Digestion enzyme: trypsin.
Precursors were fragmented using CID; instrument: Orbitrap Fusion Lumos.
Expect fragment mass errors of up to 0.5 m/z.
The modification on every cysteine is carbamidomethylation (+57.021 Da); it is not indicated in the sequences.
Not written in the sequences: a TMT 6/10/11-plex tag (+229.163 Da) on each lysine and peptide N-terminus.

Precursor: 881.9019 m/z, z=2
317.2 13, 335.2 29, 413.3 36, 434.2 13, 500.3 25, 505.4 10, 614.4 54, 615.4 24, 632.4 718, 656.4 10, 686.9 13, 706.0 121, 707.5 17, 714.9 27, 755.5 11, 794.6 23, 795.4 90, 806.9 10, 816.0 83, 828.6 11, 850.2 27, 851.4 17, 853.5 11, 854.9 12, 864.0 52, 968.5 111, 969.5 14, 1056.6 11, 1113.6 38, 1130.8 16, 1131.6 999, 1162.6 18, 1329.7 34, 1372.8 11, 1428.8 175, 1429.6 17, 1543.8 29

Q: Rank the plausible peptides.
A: FQSDSSSYPTVDSN [99%]

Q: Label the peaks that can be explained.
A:
* 335.2 = y3
* 505.4 = b2
* 614.4 = y6-H2O
* 632.4 = y6
* 707.5 = b4
* 794.6 = b5
* 795.4 = y7
* 968.5 = b7
* 1113.6 = b8-H2O
* 1131.6 = b8
* 1329.7 = b10
* 1428.8 = b11
* 1429.6 = b11 M+1
* 1543.8 = b12

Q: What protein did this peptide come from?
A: Serine/arginine repetitive matrix protein 2 (SRRM2, Q9UQ35), residues 1138 to 1151.

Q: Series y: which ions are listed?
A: y3, y6 and y7.